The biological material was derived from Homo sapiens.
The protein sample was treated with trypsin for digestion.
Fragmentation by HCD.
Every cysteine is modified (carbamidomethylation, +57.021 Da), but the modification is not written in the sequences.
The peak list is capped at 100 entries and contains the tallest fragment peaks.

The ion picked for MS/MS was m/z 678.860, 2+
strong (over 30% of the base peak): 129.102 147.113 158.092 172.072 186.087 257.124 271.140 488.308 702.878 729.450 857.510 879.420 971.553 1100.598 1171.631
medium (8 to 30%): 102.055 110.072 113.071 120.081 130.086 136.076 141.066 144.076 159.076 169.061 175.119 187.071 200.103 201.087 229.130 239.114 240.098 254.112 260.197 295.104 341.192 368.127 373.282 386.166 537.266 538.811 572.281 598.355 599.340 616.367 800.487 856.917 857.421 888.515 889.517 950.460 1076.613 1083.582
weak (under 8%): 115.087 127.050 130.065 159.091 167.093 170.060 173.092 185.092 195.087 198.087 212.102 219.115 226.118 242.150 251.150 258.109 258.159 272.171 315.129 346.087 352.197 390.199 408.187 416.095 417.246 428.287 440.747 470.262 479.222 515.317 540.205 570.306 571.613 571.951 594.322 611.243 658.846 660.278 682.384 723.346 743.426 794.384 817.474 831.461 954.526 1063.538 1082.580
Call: NAAENGAIQN(+0.98)LIK
Probability: 99%
Chemical formula: C57H97N17O21
Explained intensity: 56%
Protein match: Mannose-binding protein C (MBL2, P11226)
Residues: 167-179
Precursor neutral mass: 1355.705 Da
Fragment ions:
186.087  b2
158.092  a2
147.113  y1
971.553  y9
257.124  b3
857.510  y8
172.072  NG internal
1100.598  y10
129.102  y1-H2O
488.308  y4
1171.631  y11
729.450  y6
260.197  y2
616.367  y5
373.282  y3
130.086  y1-NH3
240.098  b3-NH3
239.114  b3-H2O
599.340  y5-NH3
169.061  b2-NH3
144.076  NG-CO internal
386.166  b4
102.055  imm(E)
201.087  AE internal
229.130  a3
800.487  y7
540.205  b6-NH3
242.150  IQ internal
611.243  b7-NH3
470.262  IQN(+0.98)L internal
173.092  AE-CO internal
1082.580  y10-H2O
723.346  b8-H2O
315.129  AEN internal
954.526  y9-NH3